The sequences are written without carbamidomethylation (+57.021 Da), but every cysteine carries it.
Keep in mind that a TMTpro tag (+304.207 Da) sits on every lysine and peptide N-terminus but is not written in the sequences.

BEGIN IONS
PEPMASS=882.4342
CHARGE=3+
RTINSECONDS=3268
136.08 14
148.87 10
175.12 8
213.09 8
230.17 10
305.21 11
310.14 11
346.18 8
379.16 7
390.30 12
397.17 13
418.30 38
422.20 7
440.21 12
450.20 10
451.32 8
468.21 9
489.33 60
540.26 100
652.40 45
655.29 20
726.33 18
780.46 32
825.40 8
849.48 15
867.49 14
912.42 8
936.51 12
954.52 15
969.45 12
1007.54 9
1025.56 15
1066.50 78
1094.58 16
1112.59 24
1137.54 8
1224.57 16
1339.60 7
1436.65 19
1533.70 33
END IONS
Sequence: IAYQSSASPPDSAPGSVAN[Deamidated]GHGGGR
Certainty: confident
Next best: nothing close
Modified residues: deamidation on N19; Monoisotopic mass: 2644.2802 Da; Backbone bonds with an ion: 21 of 24; Taxon: Mus musculus
Marked peaks: y6 = 540.26, y12 = 1066.50, b2 = 489.33, b3 = 652.40, b1 = 418.30, y17 = 1533.70, b4 = 780.46, b8 = 1112.59, y7 = 655.29, y16 = 1436.65, y8 = 726.33, y14 = 1224.57, b8-H2O = 1094.58, b7 = 1025.56, b5-H2O = 849.48, b6 = 954.52, Imm-Y = 136.08, b5 = 867.49, int(SPPD) = 397.17, y11 = 969.45, b6-H2O = 936.51, a1 = 390.30, intact tag = 305.21, int(PPD) = 310.14, int(AYQS) = 450.20, b7-H2O = 1007.54, int(PPDSA) = 468.21, y9 = 825.40, y1 = 175.12, int(PD) = 213.09, y10 = 912.42, y13 = 1137.54, y4 = 346.18, int(YQS) = 379.16, y15 = 1339.60

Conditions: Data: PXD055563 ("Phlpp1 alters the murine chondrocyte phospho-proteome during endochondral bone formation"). Organism: Mus musculus. The sample: material: chondrocytes; extract: total protein (unenriched); fraction: 10. Protein cleavage by trypsin. Acquisition instrument: Orbitrap Fusion Lumos.